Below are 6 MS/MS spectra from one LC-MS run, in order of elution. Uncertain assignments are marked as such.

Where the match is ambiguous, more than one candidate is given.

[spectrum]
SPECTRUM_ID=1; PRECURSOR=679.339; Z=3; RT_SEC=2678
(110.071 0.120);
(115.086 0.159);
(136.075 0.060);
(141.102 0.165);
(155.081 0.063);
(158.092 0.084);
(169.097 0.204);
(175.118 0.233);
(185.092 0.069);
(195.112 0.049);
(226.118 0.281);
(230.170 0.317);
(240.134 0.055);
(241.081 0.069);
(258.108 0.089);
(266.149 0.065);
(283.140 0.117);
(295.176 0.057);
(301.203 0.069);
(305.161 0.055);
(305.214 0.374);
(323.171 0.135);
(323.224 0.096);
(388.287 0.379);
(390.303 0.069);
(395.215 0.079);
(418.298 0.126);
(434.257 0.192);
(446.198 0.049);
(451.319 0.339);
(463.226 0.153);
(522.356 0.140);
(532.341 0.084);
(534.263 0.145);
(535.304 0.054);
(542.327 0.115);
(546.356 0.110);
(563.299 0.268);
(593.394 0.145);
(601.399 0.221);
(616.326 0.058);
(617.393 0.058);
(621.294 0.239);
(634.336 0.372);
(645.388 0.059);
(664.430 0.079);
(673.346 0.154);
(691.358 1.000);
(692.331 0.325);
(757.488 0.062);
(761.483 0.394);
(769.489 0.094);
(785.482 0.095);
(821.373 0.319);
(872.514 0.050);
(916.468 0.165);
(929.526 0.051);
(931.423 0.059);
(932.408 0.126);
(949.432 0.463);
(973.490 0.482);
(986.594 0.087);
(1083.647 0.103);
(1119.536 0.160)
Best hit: [TMTpro]-EEAGPQGIQEASAGSGSR via the M+1 peak
Match confidence: very high
Not ruled out: none
Fragment ions:
  155.08 internal GP
  158.09 y1-NH3
  175.12 y1
  226.12 internal PQ
  258.11 internal QE
  283.14 internal GPQ
  305.21 intact tag
  434.26 b1
  446.20 y5-NH3
  463.23 y5
  534.26 y6
  535.30 a2
  563.30 b2
  616.33 b3-H2O
  621.29 y7
  634.34 b3
  673.35 b4-H2O
  691.36 b4
  692.33 y8
  821.37 y9
  916.47 b6
  931.42 y10-H2O
  932.41 y10-NH3
  949.43 y10
  973.49 b7
  1119.54 y12

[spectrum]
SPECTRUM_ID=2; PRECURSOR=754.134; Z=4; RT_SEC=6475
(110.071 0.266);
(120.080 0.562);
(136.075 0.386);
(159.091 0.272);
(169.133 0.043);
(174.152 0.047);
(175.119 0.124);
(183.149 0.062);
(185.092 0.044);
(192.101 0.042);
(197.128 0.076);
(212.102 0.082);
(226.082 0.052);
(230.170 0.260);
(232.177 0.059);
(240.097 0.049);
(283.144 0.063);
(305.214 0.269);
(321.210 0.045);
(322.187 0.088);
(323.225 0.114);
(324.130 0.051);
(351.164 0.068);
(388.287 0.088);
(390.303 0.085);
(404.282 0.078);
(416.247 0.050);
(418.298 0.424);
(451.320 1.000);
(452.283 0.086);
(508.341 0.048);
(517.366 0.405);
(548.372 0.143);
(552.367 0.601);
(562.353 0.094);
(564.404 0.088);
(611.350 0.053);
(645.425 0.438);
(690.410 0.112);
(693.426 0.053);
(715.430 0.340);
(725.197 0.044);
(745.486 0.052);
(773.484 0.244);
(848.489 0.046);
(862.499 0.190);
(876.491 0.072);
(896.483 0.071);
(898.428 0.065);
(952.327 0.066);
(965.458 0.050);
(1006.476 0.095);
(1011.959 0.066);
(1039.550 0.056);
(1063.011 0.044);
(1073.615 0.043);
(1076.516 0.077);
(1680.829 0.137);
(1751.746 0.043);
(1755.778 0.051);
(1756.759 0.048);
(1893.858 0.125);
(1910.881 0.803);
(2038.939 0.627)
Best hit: [TMTpro]-LVQQWNLQDNDDDQLFYTK[TMTpro] + a sodium ion in place of a proton (+21.982 Da) (site open)
Match confidence: high
Not ruled out: none
Fragment ions:
  120.08 imm F
  136.08 imm Y
  159.09 imm W
  305.21 intact tag
  390.30 a1
  418.30 b1
  451.32 y1
  517.37 b2
  552.37 y2
  645.43 b3
  715.43 y3
  745.49 a4
  773.48 b4
  862.50 y4
  1073.62 b6
  1680.83 b11
  1893.86 b13-NH3
  1910.88 b13
  2038.94 b14

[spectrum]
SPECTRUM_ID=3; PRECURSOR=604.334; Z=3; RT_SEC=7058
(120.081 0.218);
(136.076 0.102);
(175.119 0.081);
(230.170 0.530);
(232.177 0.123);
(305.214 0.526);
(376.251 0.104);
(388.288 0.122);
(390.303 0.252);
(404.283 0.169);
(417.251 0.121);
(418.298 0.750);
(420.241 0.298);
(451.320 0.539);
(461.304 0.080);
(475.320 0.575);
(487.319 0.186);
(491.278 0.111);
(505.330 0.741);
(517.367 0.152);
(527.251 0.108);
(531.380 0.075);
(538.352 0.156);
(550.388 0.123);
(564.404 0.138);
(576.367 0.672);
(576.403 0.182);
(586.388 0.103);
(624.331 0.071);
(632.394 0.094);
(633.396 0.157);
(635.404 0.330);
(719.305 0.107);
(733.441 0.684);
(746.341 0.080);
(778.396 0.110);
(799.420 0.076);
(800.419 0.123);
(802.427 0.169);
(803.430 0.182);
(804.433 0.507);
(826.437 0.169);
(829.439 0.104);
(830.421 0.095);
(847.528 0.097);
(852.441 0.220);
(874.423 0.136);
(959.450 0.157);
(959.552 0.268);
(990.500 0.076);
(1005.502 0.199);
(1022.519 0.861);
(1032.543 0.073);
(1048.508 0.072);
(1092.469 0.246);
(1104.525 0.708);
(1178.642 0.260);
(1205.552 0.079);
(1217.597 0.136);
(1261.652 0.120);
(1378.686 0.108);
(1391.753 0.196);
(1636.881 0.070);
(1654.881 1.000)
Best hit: [TMTpro]-DGFIDLMELK[TMTpro] and a sodium ion in place of a proton (+21.982 Da), position not fixed by the fragments
Match confidence: low
Not ruled out: none
Fragment ions:
  120.08 imm F
  305.21 intact tag
  420.24 b1
  451.32 y1
  564.40 y2
  624.33 b3
  829.44 y4-NH3
  852.44 b5
  959.55 y5
  1391.75 y9

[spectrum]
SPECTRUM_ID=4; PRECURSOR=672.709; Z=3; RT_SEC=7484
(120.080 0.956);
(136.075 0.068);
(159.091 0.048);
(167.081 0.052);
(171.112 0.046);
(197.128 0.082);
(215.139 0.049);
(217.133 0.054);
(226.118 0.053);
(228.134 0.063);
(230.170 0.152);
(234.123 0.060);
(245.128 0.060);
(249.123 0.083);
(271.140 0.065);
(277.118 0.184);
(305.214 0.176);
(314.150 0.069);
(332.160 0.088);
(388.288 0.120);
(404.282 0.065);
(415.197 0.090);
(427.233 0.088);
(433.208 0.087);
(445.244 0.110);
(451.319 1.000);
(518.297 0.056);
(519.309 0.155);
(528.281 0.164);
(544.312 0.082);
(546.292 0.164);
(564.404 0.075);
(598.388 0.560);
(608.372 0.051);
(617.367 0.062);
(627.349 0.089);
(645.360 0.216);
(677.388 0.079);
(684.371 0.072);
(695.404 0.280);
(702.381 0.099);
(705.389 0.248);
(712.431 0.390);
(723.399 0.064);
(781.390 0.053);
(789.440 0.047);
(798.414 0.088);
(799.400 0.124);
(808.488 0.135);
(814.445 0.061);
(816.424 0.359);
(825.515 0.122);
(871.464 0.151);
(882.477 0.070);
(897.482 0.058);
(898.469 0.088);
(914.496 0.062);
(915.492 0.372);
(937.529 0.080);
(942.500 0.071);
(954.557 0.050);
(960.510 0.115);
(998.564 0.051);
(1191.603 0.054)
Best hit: TPFSLVGNVFELNFK[TMTpro]
Match confidence: very high
Not ruled out: none
Fragment ions:
  120.08 imm F
  171.11 a2
  217.13 internal PF-CO
  228.13 internal LN
  245.13 internal PF
  249.12 internal FE-CO
  271.14 internal VGN
  277.12 internal FE
  305.21 intact tag
  314.15 internal PFS-H2O
  332.16 internal PFS
  415.20 b4-H2O
  433.21 b4
  445.24 internal PFSL
  451.32 y1
  518.30 a5
  528.28 b5-H2O
  544.31 internal PFSLV
  546.29 b5
  598.39 y2
  617.37 a6
  627.35 b6-H2O
  645.36 b6
  684.37 b7-H2O
  695.40 y3-NH3
  702.38 b7
  712.43 y3
  798.41 b8-H2O
  799.40 b8-NH3
  808.49 y4-NH3
  816.42 b8
  825.52 y4
  897.48 b9-H2O
  898.47 b9-NH3
  915.49 b9
  937.53 y5-NH3
  954.56 y5
  1191.60 b11

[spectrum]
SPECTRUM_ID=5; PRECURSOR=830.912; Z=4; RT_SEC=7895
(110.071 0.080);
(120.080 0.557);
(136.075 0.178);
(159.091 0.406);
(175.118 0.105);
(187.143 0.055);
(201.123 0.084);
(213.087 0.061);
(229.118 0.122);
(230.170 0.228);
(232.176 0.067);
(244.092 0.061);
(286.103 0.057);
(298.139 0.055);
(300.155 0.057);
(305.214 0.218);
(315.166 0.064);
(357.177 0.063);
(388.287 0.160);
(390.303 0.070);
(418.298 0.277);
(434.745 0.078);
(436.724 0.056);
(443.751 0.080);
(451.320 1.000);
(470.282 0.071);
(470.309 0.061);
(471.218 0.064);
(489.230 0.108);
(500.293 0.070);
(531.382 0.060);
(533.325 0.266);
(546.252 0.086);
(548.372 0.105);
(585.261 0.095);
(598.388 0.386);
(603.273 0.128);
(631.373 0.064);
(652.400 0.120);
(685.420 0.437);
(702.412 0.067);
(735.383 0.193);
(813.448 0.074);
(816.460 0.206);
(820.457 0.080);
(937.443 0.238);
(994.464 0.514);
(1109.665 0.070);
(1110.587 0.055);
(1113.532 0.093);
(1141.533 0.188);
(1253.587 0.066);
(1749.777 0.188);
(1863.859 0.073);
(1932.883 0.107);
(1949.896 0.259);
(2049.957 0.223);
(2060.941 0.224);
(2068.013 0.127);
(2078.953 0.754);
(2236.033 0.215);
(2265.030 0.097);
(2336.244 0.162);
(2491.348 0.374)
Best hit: [TMTpro]-IDSDSDGFLTENELSQWIQMSFK[TMTpro] with a sodium ion in place of a proton (+21.982 Da) (unlocalised)
Match confidence: high
Not ruled out: none
Fragment ions:
  120.08 imm F
  159.09 imm W
  201.12 internal LS
  244.09 internal NE
  305.21 intact tag
  357.18 internal NEL
  390.30 a1
  418.30 b1
  451.32 y1
  533.33 b2
  598.39 y2
  685.42 y3
  735.38 b4
  816.46 y4
  937.44 b6
  994.46 b7
  1113.53 a8
  1141.53 b8
  1749.78 b13
  1949.90 b15

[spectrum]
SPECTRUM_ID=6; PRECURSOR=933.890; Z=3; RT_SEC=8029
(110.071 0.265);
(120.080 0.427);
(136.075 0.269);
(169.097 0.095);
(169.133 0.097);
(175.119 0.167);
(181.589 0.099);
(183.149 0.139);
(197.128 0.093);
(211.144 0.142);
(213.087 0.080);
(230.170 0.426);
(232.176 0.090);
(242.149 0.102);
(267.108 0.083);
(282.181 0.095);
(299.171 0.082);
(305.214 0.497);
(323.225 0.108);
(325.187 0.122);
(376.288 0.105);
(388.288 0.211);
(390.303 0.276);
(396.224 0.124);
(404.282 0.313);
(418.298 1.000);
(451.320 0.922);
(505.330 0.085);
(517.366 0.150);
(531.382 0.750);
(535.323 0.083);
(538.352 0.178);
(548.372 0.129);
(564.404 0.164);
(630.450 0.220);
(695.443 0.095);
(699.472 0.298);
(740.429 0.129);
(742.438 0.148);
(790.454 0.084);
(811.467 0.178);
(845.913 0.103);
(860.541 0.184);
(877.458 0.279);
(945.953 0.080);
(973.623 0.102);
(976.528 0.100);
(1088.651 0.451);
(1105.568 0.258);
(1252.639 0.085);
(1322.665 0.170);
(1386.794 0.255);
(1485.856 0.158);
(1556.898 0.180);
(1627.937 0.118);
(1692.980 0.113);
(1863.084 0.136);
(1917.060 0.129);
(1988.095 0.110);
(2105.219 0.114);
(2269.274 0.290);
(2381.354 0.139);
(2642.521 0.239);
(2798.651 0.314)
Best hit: unidentified

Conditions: The sample analysed here came from Mus musculus. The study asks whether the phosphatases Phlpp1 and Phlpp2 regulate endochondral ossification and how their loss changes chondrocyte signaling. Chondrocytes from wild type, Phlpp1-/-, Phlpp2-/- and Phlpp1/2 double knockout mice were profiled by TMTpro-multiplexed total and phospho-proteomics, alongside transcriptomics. The sample: material: chondrocytes; extract: total protein (unenriched); fraction: 06. The peptides result from digestion with trypsin. The spectra were recorded on Orbitrap Fusion Lumos.